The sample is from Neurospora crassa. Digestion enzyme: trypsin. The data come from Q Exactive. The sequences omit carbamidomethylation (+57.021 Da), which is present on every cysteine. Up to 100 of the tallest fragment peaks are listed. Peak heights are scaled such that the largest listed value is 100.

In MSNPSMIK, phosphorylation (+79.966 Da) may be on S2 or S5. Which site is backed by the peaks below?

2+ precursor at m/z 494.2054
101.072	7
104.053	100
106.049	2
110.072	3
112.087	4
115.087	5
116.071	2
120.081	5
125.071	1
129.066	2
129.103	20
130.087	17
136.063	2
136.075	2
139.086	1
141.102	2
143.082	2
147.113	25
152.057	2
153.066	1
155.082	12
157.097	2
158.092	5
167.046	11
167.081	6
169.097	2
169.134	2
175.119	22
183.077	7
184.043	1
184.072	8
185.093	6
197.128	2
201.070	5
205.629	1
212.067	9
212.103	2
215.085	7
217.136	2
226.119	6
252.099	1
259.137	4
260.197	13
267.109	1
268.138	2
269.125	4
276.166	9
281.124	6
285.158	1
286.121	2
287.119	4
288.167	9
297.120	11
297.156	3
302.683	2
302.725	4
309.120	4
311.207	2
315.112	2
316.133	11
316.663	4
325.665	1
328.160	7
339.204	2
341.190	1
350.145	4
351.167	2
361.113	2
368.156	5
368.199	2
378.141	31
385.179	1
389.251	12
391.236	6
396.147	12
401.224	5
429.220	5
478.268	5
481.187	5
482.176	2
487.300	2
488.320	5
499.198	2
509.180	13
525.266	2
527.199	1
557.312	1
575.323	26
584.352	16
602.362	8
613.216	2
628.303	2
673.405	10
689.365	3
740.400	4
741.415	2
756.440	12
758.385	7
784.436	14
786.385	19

The location is S2: MS[Phospho]NPSMIK. On the basis of y(5)++ at 288.167, y(4) at 478.268 and y(5) at 575.323, the site that fits is S2, not S5.

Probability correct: 99%
Peak annotations:
mz,ion
147.113,y(1)
260.197,y(2)
391.236,y(3)
478.268,y(4)
575.323,y(5)
288.167,y(5)++
689.365,y(6)
129.103,y(1)-H2O
130.087,y(1)-NH3
557.312,y(5)-H2O
758.385,y(7)-H3PO4
201.070,b(2)-H3PO4
315.112,b(3)-H3PO4
499.198,b(5)-H3PO4
316.133,internal-PSM
429.220,internal-PSMI
104.053,imm(M)